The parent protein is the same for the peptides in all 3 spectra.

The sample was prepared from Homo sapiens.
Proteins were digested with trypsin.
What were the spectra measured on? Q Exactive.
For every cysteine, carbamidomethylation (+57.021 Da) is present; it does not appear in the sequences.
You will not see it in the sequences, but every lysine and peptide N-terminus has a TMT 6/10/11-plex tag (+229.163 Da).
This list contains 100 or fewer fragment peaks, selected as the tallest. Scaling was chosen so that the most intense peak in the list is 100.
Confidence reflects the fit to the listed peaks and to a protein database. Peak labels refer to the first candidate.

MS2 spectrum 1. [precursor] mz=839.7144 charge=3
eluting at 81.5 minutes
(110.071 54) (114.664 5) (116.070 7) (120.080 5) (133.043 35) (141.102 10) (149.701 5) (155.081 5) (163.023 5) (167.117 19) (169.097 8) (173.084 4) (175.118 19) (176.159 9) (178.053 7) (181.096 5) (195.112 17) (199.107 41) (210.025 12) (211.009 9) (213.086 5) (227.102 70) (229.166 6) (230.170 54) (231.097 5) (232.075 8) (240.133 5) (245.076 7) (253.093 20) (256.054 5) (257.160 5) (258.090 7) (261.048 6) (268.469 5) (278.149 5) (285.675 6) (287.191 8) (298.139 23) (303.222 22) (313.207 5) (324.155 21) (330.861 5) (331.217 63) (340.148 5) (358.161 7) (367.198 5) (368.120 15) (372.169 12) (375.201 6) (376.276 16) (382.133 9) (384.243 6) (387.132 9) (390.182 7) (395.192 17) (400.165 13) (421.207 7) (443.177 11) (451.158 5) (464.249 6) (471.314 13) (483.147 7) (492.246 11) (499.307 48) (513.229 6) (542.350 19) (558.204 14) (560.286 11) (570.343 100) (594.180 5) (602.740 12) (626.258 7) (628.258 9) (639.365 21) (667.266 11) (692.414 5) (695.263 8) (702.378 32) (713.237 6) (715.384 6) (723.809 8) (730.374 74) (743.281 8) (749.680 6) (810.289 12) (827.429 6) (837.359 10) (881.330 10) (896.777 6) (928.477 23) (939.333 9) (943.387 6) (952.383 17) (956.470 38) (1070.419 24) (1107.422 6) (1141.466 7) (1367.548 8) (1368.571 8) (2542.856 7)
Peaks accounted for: 513.229 y4; 628.258 y5; 743.281 y6; 1070.419 y9; 1141.466 y10; 1367.548 y12; 331.217 b1; 499.307 b3; 570.343 b4; 730.374 b5; 827.429 b6; 956.470 b7; 358.161 y3-H2O; 723.809 y13-H2O(2+); 303.222 a1; 471.314 a3; 542.350 a4; 702.378 a5; 928.477 a7; 240.133 int PAA; 298.139 int PEA; 324.155 int PEP; 368.120 int DDH; 382.133 int HDE; 387.132 int CPE; 395.192 int PPEA; 400.165 int PAAC; 421.207 int PEPP; 443.177 int PTED; 483.147 int DDHD; 492.246 int PPPEA; 558.204 int PTEDD; 626.258 int PAACPE; 695.263 int PTEDDH; 110.071 H immonium; 133.043 C(cam) immonium; 230.170 whole tag
Proposed peptide: TPAACPEPPPEAPTEDDHDEL
Confidence in the match: 0.99

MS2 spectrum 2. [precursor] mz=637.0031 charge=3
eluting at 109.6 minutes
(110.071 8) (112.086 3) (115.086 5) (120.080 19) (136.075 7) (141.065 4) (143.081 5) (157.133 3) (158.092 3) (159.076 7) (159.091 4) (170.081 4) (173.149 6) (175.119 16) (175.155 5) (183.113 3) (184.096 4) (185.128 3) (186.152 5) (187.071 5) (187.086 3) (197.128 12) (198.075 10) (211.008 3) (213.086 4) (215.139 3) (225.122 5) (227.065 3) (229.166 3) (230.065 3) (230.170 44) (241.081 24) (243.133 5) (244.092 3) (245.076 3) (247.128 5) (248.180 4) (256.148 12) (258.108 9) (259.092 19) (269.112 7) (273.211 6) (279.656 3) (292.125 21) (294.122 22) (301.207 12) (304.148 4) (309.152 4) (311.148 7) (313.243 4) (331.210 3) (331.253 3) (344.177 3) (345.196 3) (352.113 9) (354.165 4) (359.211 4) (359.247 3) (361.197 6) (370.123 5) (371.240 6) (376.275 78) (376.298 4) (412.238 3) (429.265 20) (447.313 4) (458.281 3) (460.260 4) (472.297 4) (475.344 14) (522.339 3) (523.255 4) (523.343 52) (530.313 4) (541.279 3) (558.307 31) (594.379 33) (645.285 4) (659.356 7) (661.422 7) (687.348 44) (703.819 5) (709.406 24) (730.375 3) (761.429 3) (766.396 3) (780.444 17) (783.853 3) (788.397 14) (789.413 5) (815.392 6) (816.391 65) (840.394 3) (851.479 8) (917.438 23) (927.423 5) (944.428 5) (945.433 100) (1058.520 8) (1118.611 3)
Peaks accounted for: 376.275 y1; 523.343 y2; 594.379 y3; 709.406 y4; 780.444 y5; 851.479 y6; 301.207 b1; 429.265 b2; 558.307 b3; 687.348 b4; 816.391 b5; 945.433 b6; 1058.520 b7; 359.247 y1-NH3; 412.238 b2-NH3; 541.279 b3-NH3; 927.423 b6-H2O; 273.211 a1; 530.313 a3; 659.356 a4; 788.397 a5; 917.438 a6; 115.086 int AA-CO; 143.081 int AA; 157.133 int LA-CO; 159.076 int AD-CO; 185.128 int LA; 187.071 int AD; 215.139 int EL-CO; 225.122 int EL-H2O; 241.081 int Q[+0.9840]E-H2O; 243.133 int EL; 258.108 int QQ[+0.9840]; 259.092 int Q[+0.9840]E; 120.080 F immonium; 230.170 whole tag
Proposed peptide: AQQ[+0.9840]EQ[+0.9840]ELAADAFK
Confidence in the match: 0.99

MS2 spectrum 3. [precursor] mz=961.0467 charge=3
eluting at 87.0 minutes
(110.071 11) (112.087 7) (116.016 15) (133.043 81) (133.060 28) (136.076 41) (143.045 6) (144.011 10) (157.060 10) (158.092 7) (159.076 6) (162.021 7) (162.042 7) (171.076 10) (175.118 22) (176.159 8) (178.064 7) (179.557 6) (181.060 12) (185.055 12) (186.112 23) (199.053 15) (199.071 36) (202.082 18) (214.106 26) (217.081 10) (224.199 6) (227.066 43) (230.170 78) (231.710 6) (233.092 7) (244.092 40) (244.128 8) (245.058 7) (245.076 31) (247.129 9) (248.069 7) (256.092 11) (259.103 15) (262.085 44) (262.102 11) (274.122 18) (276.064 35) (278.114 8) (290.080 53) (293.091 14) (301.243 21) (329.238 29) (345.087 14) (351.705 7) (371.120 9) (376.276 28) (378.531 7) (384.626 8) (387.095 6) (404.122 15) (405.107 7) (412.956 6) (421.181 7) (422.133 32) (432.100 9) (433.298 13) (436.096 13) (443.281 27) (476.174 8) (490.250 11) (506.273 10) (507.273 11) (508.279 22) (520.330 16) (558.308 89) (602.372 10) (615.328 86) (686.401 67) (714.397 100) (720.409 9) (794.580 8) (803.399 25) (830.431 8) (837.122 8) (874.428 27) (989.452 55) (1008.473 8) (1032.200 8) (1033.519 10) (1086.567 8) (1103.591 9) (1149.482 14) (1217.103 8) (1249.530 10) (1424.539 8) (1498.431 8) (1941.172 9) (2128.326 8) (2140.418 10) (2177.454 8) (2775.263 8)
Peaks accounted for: 133.060 y1; 262.102 y2; 422.133 y3; 329.238 b1; 443.281 b2; 558.308 b3; 615.328 b4; 714.397 b5; 874.428 b6; 989.452 b7; 1149.482 b8; 1424.539 b10; 244.092 y2-H2O; 245.076 y2-NH3; 404.122 y3-H2O; 405.107 y3-NH3; 301.243 a1; 686.401 a5; 244.128 int SGV; 259.103 int NSG; 436.096 int CDC; 133.043 C(cam) immonium; 136.076 Y immonium; 230.170 whole tag
Proposed peptide: VNDGVCDCCDGTDEYNSGVICEN
Confidence in the match: 0.99

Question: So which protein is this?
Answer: Glucosidase 2 subunit beta (PRKCSH, P14314).

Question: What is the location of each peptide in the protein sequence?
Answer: VNDGVCDCCDGTDEYNSGVICEN (92-114), AQQEQELAADAFK (207-219), TPAACPEPPPEAPTEDDHDEL (508-528).

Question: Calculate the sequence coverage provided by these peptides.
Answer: 57 of 528 amino acid residues (11%).